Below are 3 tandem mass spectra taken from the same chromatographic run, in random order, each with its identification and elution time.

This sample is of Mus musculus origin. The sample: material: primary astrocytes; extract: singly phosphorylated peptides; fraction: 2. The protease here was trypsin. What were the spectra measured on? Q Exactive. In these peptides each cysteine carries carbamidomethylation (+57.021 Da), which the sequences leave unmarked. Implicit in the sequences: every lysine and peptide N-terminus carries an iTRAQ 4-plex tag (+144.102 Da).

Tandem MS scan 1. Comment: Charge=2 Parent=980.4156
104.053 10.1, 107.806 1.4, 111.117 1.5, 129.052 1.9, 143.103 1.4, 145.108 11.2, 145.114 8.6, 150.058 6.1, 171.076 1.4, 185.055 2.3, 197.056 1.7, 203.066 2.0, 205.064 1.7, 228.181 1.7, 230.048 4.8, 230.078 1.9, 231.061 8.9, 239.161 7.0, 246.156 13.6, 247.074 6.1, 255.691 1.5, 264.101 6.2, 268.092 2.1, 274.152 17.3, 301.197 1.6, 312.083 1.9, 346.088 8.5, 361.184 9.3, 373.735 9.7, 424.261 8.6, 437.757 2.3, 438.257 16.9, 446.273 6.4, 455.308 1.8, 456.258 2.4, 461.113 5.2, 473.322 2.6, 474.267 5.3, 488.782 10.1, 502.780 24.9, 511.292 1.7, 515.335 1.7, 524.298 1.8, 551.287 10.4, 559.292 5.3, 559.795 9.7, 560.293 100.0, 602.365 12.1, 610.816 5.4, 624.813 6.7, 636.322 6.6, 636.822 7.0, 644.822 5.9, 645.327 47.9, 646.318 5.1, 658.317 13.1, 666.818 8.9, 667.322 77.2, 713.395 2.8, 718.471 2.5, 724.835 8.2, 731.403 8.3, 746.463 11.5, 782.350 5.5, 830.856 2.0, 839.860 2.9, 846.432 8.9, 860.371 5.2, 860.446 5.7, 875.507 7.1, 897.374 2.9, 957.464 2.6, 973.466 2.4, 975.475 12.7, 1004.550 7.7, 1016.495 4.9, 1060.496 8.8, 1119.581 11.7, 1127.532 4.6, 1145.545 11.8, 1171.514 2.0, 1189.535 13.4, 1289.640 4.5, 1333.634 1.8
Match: ESLKEEDESDDDNM[Oxidation]
Assignment confidence: 99%
Other candidates: none
Explained peaks: 104.053 (imm M); 145.108 (whole tag); 246.156 (a1); 274.152 (b1); 346.088 (int DDD); 361.184 (b2); 446.273 (a3); 455.308 (int SLK-H2O); 456.258 (b3-H2O); 473.322 (int SLK); 474.267 (b3); 515.335 (int LKE); 551.287 (b7-H2O^2); 560.293 (b7^2); 602.365 (int SLKE); 624.813 (b8^2); 646.318 (int KEED); 718.471 (a4); 746.463 (b4); 875.507 (b5); 1004.550 (b6); 1119.581 (b7)
Recorded at 63.2 min

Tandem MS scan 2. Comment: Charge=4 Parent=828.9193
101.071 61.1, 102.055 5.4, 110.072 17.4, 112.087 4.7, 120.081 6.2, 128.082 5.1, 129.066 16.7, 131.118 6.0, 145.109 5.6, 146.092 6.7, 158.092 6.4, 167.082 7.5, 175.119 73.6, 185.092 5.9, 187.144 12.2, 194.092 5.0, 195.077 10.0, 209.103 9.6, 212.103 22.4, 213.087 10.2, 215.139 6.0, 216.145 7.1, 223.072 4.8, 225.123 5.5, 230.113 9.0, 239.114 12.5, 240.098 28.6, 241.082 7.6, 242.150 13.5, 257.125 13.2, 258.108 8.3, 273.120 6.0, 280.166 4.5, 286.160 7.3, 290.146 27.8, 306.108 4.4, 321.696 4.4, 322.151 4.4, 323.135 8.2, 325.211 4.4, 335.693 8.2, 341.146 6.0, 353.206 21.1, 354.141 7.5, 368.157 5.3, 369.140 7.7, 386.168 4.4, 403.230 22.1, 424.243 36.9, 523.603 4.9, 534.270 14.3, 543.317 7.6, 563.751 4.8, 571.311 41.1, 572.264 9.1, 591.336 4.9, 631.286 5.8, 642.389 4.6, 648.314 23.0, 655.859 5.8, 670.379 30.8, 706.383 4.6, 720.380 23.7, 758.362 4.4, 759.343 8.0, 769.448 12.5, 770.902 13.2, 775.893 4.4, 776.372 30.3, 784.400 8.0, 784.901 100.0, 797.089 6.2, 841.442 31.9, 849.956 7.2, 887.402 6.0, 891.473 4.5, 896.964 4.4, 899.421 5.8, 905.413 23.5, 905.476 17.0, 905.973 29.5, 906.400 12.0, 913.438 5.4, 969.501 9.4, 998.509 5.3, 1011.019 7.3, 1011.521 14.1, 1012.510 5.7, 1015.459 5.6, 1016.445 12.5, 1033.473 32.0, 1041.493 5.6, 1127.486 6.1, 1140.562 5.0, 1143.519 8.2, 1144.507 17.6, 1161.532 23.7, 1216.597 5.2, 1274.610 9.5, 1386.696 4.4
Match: AHAFVVQQREEELQQTLQQEQNMLDR
Assignment confidence: 99%
Other candidates: none
Explained peaks: 101.071 (imm Q); 102.055 (imm E); 110.072 (imm H); 112.087 (imm R-NH3); 120.081 (imm F); 145.109 (whole tag); 158.092 (y1-NH3); 175.119 (y1); 187.144 (int TL-CO); 209.103 (int HA); 212.103 (int QT-H2O); 215.139 (int TL); 216.145 (b1); 230.113 (int QT); 240.098 (int QE-H2O); 242.150 (int LQ); 257.125 (int QQ); 258.108 (int QE); 273.120 (y2-NH3); 286.160 (b4^2); 290.146 (y2); 325.211 (a2); 335.693 (b5^2); 353.206 (b2); 368.157 (int QQE-H2O); 386.168 (int QQE); 403.230 (y3); 424.243 (b3); 523.603 (b12^3); 534.270 (y4); 543.317 (a4); 571.311 (b4); 572.264 (y9-H2O^2); 591.336 (b9^2); 631.286 (y5-NH3); 642.389 (a5); 648.314 (y5); 655.859 (b10^2); 670.379 (b5); 720.380 (b11^2); 758.362 (y6-H2O); 759.343 (y6-NH3); 769.448 (b6); 775.893 (b12-H2O^2); 776.372 (y6); 784.901 (b12^2); 841.442 (b13^2); 887.402 (y7-H2O); 896.964 (b14-NH3^2); 905.413 (y7); 905.476 (b14^2); 905.973 (b14^2 isotope); 969.501 (b15^2); 1011.019 (b16-H2O^2); 1011.521 (b16-NH3^2); 1015.459 (y8-H2O); 1016.445 (y8-NH3); 1033.473 (y8); 1143.519 (y9-H2O); 1144.507 (y9-NH3); 1161.532 (y9); 1274.610 (y10)
Recorded at 132.8 min

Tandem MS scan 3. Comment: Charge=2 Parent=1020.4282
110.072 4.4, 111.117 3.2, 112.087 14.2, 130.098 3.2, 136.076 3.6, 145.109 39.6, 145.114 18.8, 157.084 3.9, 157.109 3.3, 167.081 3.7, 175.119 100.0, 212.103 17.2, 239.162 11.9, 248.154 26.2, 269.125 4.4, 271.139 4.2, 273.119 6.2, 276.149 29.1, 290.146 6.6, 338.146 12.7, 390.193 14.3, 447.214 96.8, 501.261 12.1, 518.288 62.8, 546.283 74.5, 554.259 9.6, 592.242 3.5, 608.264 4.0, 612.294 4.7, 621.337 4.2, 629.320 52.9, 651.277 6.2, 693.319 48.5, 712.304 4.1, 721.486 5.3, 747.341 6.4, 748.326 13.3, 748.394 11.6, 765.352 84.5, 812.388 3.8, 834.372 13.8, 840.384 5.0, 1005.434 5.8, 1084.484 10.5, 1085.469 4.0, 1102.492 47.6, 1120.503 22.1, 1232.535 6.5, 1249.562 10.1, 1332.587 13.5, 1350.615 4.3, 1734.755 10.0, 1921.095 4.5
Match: MNGVM[Oxidation]FPGNS[Phospho]PNYTDR
Assignment confidence: 99%
Other candidates: none
Explained peaks: 112.087 (imm R-NH3); 136.076 (imm Y); 145.109 (whole tag); 157.109 (y1-H2O); 175.119 (y1); 212.103 (int PN); 248.154 (a1); 269.125 (int PGN); 271.139 (int NGV); 273.119 (y2-NH3); 276.149 (b1); 290.146 (y2); 390.193 (b2); 447.214 (b3); 518.288 (a4); 546.283 (b4); 554.259 (y4); 629.320 (b5-CH4SO); 651.277 (y5-NH3); 693.319 (b5); 747.341 (y6-H2O); 748.326 (y6-NH3); 765.352 (y6); 812.388 (a6); 834.372 (y7-H3PO4); 840.384 (b6); 1005.434 (y9-H3PO4); 1102.492 (y10-H3PO4); 1249.562 (y11-H3PO4)
Recorded at 107.9 min